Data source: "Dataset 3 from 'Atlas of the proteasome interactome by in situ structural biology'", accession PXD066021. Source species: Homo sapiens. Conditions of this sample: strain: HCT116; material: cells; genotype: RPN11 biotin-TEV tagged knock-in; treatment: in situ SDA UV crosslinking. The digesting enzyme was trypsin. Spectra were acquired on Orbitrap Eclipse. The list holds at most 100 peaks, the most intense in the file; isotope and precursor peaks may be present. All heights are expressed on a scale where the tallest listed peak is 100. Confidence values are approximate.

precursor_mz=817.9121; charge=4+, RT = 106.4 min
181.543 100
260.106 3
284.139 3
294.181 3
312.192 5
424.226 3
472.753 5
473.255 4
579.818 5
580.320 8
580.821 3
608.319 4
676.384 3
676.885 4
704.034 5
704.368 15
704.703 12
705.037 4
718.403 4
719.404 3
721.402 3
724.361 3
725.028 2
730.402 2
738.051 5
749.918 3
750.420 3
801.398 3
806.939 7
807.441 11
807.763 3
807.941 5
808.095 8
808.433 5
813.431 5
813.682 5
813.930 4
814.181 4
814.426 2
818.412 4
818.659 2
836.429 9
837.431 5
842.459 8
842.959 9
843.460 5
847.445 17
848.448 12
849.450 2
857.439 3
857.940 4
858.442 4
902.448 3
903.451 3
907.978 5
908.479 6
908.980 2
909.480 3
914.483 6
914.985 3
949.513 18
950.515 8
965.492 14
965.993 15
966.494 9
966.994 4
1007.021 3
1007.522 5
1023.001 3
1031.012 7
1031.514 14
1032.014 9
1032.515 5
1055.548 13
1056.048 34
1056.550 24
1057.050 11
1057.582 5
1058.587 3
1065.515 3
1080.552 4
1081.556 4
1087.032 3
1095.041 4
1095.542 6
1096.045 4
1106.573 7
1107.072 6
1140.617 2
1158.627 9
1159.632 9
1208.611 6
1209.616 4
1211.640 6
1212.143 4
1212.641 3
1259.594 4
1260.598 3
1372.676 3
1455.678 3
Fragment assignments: 580.320 = a(5); 608.319 = b(5); 676.384 = y(11)++; 676.885 = y(11)++ iso1; 721.402 = b(6); 749.918 = y(12)++; 750.420 = y(12)++ iso1; 806.939 = y(13)++; 807.441 = y(13)++ iso1; 807.941 = y(13)++ iso2; 808.433 = a(7); 836.429 = b(7); 837.431 = b(7) iso1; 842.459 = y(14)++; 842.959 = y(14)++ iso1; 843.460 = y(14)++ iso2; 907.978 = y(15)++; 908.479 = y(15)++ iso1; 908.980 = y(15)++ iso2; 909.480 = y(15)++ iso3; 949.513 = b(8); 950.515 = b(8) iso1; 965.492 = y(16)++; 965.993 = y(16)++ iso1; 966.494 = y(16)++ iso2; 966.994 = y(16)++ iso3; 1031.012 = y(17)++; 1031.514 = y(17)++ iso1; 1032.014 = y(17)++ iso2; 1032.515 = y(17)++ iso3; 1080.552 = b(9); 1081.556 = b(9) iso1; 1095.041 = y(18)++; 1095.542 = y(18)++ iso1; 1096.045 = y(18)++ iso2; 1208.611 = b(10); 1209.616 = b(10) iso1
Likeliest peptide: [Gln->pyro-Glu]-QIFHVLDLMQMDMANFTIMSLRPHLQR
How sure: 0.90
Elemental formula: C145H230N40O38S4
Theoretical neutral mass: 3267.6178 Da
Precursor mass error: +0.5 ppm
Observed mass: 3267.619 Da
Another precursor seems to contribute: IRFPGFEPLTPWILDLLGHYAVMNNPTR, charge 4, m/z 817.68; its peaks: 718.403 = b(6); 847.445 = b(7); 902.448 = y(8); 1057.582 = b(9); 1065.515 = y(9); 1158.627 = b(10); 1259.594 = y(11); 1372.676 = y(12)